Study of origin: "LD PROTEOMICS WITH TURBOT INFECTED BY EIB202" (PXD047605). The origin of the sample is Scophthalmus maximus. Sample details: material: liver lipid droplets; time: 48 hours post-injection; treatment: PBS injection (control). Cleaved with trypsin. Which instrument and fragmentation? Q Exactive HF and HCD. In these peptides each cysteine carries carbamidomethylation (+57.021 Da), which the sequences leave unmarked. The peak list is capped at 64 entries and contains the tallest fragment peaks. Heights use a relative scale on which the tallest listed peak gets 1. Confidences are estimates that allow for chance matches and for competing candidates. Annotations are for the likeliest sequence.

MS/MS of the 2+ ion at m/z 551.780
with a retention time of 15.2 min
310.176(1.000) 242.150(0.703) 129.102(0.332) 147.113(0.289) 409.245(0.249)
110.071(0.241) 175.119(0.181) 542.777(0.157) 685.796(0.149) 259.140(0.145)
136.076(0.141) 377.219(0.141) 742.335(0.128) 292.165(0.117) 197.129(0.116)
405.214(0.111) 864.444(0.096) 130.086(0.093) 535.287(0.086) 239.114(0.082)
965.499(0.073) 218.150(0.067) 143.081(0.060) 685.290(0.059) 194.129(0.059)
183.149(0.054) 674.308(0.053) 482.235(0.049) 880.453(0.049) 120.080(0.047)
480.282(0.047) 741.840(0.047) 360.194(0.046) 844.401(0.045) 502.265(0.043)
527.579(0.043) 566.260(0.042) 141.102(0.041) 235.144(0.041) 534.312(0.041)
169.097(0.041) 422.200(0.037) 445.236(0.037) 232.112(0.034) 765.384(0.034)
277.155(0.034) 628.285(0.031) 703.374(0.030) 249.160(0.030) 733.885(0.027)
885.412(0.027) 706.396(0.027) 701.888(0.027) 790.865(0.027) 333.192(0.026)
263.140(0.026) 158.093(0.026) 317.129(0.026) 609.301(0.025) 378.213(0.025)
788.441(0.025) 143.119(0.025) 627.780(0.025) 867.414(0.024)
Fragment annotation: 110.071 [H immonium], 120.080 [F immonium], 129.102 [y(1)-18], 130.086 [y(1)-17], 147.113 [y(1)], 218.150 [y(2)], 239.114 [b(2)], 542.777 [p-18(2+)], 609.301 [b(6)], 765.384 [y(7)], 864.444 [y(8)], 885.412 [b(8)], 965.499 [y(9)]
Match: HTVGDVFEAK
Match confidence: near certain, 99%
Alternatives: nothing close
Calculated monoisotopic mass: 1101.5455 Da
Intensity explained: 25%
Bonds covered: 6 of 9
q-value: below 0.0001
Observed mass: 1101.545 Da